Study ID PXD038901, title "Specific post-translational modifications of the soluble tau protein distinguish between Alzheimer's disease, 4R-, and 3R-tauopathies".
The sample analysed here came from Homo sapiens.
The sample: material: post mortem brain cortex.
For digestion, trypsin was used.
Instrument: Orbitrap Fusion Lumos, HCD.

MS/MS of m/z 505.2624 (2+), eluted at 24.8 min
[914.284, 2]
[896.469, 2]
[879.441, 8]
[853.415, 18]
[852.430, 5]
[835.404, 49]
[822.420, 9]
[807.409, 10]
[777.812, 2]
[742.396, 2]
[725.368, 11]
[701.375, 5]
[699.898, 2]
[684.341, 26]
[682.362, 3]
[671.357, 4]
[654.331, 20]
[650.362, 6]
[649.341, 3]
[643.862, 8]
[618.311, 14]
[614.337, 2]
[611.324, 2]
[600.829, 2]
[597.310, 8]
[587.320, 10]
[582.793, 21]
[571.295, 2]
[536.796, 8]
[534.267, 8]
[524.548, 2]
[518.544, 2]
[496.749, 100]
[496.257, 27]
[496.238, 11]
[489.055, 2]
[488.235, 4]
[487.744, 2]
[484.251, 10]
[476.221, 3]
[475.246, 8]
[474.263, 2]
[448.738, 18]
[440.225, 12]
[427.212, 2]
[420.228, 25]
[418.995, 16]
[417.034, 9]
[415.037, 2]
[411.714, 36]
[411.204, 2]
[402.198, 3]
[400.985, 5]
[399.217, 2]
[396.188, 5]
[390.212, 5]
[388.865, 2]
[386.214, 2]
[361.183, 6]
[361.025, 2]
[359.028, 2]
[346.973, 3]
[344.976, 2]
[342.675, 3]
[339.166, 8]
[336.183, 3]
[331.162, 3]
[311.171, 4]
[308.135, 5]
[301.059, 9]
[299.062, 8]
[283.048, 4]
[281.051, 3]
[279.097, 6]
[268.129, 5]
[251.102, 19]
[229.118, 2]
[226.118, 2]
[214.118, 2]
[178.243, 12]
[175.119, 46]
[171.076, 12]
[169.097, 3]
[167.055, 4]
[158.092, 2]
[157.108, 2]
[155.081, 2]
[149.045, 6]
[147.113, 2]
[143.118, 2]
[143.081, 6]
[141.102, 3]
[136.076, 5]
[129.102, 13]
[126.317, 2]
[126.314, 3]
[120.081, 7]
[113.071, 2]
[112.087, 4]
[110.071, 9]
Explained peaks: {"y1 +R": 175.119, "y5": 649.341, "y7 +FG": 853.415, "y7++": 427.212, "b3 +[+43.0058]-IFG": 361.183, "b4 +L": 474.263, "b7 +M[+15.9949]VD": 835.404, "y1-H2O": 157.108, "y1-NH3": 158.092, "a1": 129.102, "parent-H2O++": 496.257, "parent-NH3++": 496.749, "immonium R-NH3": 112.087, "immonium F": 120.081}
Top hit: [+43.0058]-IFGLM[+15.9949]VDR
Confidence: 0.65